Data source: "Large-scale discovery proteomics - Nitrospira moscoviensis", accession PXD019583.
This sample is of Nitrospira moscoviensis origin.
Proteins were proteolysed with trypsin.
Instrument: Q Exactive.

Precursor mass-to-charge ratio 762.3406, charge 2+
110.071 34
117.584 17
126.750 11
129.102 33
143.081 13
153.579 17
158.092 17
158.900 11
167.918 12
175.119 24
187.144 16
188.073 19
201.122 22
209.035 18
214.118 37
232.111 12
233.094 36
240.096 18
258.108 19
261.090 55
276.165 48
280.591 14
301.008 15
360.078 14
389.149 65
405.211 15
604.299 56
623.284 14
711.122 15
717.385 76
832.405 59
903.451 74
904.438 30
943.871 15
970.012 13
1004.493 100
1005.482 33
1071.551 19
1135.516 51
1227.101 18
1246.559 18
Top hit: MEQMTADIAQETR
Reliability: firm
Lower-ranked matches: none
Theoretical neutral mass: 1522.6756 Da; Bonds covered: 10 of 12; Protein match: Probable inorganic carbon transporter subunit DabA (dabA, A0A0K2GK39); Position in protein: 1-13
Fragment matches:
110.071 34 ?
117.584 17 ?
126.750 11 ?
129.102 33 ?
143.081 13 ?
153.579 17 ?
158.092 17 y1-NH3
158.900 11 ?
167.918 12 ?
175.119 24 y1
187.144 16 ?
188.073 19 ?
201.122 22 ?
209.035 18 ?
214.118 37 ?
232.111 12 ?
233.094 36 a2
240.096 18 int(EQ-H2O)
258.108 19 int(EQ)
261.090 55 b2
276.165 48 y2
280.591 14 ?
301.008 15 ?
360.078 14 ?
389.149 65 b3
405.211 15 y3
604.299 56 y5
623.284 14 ?
711.122 15 ?
717.385 76 y6
832.405 59 y7
903.451 74 y8
904.438 30 ?
943.871 15 ?
970.012 13 ?
1004.493 100 y9
1005.482 33 ?
1071.551 19 ?
1135.516 51 ?
1227.101 18 ?
1246.559 18 y11-NH3